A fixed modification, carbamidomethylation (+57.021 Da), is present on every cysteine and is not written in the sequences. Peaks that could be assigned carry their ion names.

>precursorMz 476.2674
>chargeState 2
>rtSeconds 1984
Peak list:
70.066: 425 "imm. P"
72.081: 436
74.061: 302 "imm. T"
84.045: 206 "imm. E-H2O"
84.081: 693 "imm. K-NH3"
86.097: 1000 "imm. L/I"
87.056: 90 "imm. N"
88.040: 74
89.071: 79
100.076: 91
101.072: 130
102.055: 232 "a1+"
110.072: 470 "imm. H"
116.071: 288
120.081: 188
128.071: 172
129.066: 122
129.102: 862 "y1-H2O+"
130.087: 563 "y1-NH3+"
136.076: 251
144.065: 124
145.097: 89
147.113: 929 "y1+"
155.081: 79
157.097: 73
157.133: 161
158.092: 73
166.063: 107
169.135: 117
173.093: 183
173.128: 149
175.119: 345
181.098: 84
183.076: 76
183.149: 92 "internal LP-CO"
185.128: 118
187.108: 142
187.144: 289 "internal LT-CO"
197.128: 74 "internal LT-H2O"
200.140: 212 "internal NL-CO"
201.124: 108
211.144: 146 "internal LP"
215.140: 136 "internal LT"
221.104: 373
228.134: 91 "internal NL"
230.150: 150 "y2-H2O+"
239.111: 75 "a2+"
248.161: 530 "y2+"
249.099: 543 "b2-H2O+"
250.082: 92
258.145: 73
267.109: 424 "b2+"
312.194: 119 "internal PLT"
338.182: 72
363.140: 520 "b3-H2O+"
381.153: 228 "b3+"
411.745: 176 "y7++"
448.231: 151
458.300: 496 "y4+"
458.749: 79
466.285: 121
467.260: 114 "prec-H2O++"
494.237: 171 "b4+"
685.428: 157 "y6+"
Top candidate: EHNLPLTK
Certainty: 99%
Elemental formula: C42H70N12O13 | Mass error: +1.8 ppm | Intensity explained: 69% | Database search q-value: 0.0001 | Protein: Sec1 family domain-containing protein 1 (sly-1, Q20364) | Observed mass: 950.520 Da

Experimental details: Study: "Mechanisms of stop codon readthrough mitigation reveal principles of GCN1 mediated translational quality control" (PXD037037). Species listed for the study: Caenorhabditis elegans and Homo sapiens. Digestion of the proteins employed trypsin. Instrument used: Q Exactive HF. Fragmentation used: HCD.